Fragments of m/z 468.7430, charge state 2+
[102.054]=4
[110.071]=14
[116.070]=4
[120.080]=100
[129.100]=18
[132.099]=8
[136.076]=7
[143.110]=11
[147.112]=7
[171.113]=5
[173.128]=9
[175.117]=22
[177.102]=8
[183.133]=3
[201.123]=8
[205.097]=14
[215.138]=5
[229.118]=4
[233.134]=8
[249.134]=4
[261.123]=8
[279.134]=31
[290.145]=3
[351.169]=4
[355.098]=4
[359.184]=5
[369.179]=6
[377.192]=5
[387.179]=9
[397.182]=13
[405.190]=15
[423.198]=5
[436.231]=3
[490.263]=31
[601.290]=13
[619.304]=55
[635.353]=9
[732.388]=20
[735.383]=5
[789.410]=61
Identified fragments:
ion	m/z
y1	175.117
y2	290.145
y4	490.263
y5	619.304
y6	732.388
y7	789.410
b2	205.097
y5-H2O	601.290
a2	177.102
GI internal	171.113
SL-CO internal	173.128
SL internal	201.123
LD internal	229.118
immonium E	102.054
immonium F	120.080
Candidate sequences:
#1 FGIESLDR (confident)
PTMs: none
Elemental formula: C41H65N11O14
Calculated monoisotopic mass: 935.4712 Da
Error: +0.2 ppm
Intensity explained: 63%
Order taken from the database: S5-L6

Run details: The sample was digested using trypsin.